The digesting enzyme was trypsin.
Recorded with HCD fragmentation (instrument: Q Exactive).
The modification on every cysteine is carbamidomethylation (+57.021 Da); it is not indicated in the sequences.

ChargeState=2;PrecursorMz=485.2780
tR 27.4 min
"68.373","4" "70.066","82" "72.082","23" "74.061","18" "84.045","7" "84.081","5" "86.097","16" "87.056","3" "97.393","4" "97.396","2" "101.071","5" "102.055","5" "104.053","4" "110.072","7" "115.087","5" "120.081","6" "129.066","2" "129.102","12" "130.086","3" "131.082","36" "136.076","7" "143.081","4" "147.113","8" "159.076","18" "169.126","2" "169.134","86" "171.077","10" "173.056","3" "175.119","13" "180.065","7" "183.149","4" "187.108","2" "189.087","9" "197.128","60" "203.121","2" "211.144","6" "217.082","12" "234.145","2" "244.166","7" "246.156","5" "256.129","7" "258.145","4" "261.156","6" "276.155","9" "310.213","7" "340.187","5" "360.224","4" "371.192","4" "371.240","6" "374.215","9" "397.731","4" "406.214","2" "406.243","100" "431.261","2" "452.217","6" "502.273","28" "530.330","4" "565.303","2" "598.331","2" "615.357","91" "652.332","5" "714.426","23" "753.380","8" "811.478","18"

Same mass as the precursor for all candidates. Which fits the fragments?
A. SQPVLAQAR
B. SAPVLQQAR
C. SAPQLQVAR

B - SAPVLQQAR.

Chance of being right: 0.99
Peak labels: 70.066 is Imm-P, 72.082 is Imm-V, 84.045 is Imm-Q-NH3, 86.097 is Imm-L/I, 101.071 is Imm-Q, 131.082 is a2, 159.076 is b2, 169.134 is PV-CO internal, 175.119 is y1, 197.128 is PV internal, 246.156 is y2, 256.129 is b3, 310.213 is PVL internal, 374.215 is y3, 397.731 is y7-NH3++, 406.243 is y7++, 502.273 is y4, 598.331 is y5-NH3, 615.357 is y5, 714.426 is y6, 811.478 is y7